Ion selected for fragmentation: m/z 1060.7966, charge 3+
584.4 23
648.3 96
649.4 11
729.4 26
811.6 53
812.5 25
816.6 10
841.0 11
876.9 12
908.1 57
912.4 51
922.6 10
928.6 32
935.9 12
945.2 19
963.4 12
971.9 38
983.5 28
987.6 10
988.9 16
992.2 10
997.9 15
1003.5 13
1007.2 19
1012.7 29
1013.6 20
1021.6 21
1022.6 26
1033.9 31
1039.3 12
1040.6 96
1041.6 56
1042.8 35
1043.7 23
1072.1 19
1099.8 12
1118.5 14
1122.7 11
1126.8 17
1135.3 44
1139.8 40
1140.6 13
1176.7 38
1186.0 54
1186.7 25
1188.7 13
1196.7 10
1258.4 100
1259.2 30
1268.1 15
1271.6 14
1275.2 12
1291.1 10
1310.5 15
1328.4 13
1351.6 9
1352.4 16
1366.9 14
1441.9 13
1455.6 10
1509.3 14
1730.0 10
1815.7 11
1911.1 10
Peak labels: [(648.3, "y6"), (811.6, "y7 +Y"), (912.4, "y8 +T"), (983.5, "y9 +A"), (1040.6, "y10 +G"), (1366.9, "y14"), (729.4, "b6"), (1351.6, "b12"), (908.1, "b16++"), (971.9, "b18++ +GA"), (1021.6, "b19++ +V"), (1099.8, "b21++ +VG"), (1135.3, "b22++ +A"), (1012.7, "b19-H2O++"), (1176.7, "b23-H2O++"), (1258.4, "b24-H2O++"), (1139.8, "y22++ or y11"), (649.4, "y6 isotope"), (812.5, "y7 isotope"), (1041.6, "y10 isotope")]
Likeliest peptide: VEEWGQSSM[Oxidation]EGDYSNVGAVVGATYPEM[Oxidation]GAK (90%)
Modifications: oxidation on M9 and oxidation on M27 | Calculated mass: 3179.3700 Da | Matched intensity: 53% | Bond coverage: 10 of 29 | Protein match: Orotidine 5'-phosphate decarboxylase (pyrF, A0A1M6BC75) | Position in protein: 207-236 | Measured neutral mass: 3179.368 Da | Order taken from the database: V1-Q6, S7-D12, Y13-V16, G17-A18, P25-K30

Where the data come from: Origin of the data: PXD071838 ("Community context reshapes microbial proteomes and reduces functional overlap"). Seven gut bacterial species were grown in YCFA medium with wheat straw fiber or fructose as single cultures, pairwise cultures and four-member consortia to test how community partners reshape each species' proteome. Cell pellets and culture supernatants were profiled by GeLC-MS/MS or fractionated shotgun proteomics. Enzymatic digestion was performed using trypsin. Note that fragmentation was by CID. Fragment masses are of low resolution, good to about 0.5 m/z.